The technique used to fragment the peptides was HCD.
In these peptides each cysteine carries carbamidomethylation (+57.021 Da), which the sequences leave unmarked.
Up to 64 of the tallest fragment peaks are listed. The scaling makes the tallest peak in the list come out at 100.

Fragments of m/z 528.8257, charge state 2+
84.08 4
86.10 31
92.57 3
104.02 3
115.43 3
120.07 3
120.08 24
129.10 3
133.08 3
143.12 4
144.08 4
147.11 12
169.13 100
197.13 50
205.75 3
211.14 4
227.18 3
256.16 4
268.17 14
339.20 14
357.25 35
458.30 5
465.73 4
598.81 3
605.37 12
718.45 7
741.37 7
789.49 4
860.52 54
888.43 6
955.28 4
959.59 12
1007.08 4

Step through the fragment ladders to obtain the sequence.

With a charge of 2+, the precursor at m/z 528.8257 amounts to 1055.637 Da as a neutral molecule.

y series read C-terminus first; origin at water plus a proton (19.018):
y1 147.11: +128.09 = K
y3 357.25: +210.14 = a gap that fits L/I + P (order open)
y4 458.30: +101.05 = T
y5 605.37: +147.07 = F
y6 718.45: +113.08 = L/I
y7 789.49: +71.04 = A
y8 860.52: +71.03 = A
y9 959.59: +99.07 = V
Spacing between the final y ion and MH+: 97.05 = P

b series, N-terminal end first, starting from the mass of a proton (1.007):
b2 197.13: +196.12 = a gap that fits P + V (order open)
b3 268.17: +71.04 = A
b4 339.20: +71.03 = A

The steps fix PVAALFT<210.14>K, where a mass stands for residues that they leave open. L stands for leucine or isoleucine, which have the same mass.

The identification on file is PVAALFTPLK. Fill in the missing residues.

The gap of 210.14 is PL, calculated 210.137.
The peptide's calculated mass is 1055.638 Da.

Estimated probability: 0.99
Identified fragments:
y1	147.11
y3	357.25
y4	458.30
y5	605.37
y6	718.45
y7	789.49
y8	860.52
y9	959.59
b2	197.13
b3	268.17
b4	339.20
y1-H2O	129.10
a2	169.13
internal-PL	211.14
internal-AAL	256.16
K-NH3 immonium	84.08
L/I immonium	86.10
F immonium	120.08